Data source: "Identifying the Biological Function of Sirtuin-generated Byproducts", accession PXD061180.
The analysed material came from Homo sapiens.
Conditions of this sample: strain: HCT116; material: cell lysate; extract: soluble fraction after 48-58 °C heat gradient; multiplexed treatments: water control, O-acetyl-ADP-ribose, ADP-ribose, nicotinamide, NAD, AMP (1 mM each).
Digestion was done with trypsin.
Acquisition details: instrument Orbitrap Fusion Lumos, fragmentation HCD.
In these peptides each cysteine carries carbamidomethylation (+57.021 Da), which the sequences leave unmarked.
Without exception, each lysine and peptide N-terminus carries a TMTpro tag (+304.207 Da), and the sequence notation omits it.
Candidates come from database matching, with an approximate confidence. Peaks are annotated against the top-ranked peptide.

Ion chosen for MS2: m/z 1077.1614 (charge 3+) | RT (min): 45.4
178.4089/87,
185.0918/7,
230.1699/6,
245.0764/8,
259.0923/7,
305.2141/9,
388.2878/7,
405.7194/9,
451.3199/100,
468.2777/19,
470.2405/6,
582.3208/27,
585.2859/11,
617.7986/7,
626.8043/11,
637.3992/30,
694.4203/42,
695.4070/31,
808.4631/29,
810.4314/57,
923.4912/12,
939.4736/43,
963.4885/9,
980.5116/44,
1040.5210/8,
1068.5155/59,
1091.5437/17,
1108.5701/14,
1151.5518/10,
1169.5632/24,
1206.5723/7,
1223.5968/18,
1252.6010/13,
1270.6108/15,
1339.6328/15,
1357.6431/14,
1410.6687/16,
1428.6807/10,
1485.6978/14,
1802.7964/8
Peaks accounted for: 451.3199 -> y(1); 637.3992 -> y(2); 694.4203 -> y(3); 808.4631 -> y(4); 923.4912 -> y(5); 980.5116 -> y(6); 1108.5701 -> y(7); 1223.5968 -> y(8); 468.2777 -> b(1); 582.3208 -> b(2); 695.4070 -> b(3); 810.4314 -> b(4); 939.4736 -> b(5); 1068.5155 -> b(6); 1169.5632 -> b(7); 1270.6108 -> b(8); 1357.6431 -> b(9); 1428.6807 -> b(10); 1485.6978 -> b(11); 963.4885 -> y(6)-17; 1091.5437 -> y(7)-17; 1206.5723 -> y(8)-17; 1151.5518 -> b(7)-18; 1252.6010 -> b(8)-18; 1339.6328 -> b(9)-18; 1410.6687 -> b(10)-18; 1040.5210 -> a(6); 245.0764 -> int DE; 259.0923 -> int EE; 305.2141 -> cleaved tag
Candidate: YNLDEETTSAGSGDDFDQGDNGWK
Match confidence: 99%
Formula: C125[13C]14H203N31[15N]4O53
Calculated mass: 3228.4617 Da
Intensity explained: 82%
Bonds covered: 19 of 23
Protein match: Transmembrane 9 superfamily member 1 (TM9SF1, O15321)
Protein's organism: Homo sapiens
Neutral mass: 3228.462 Da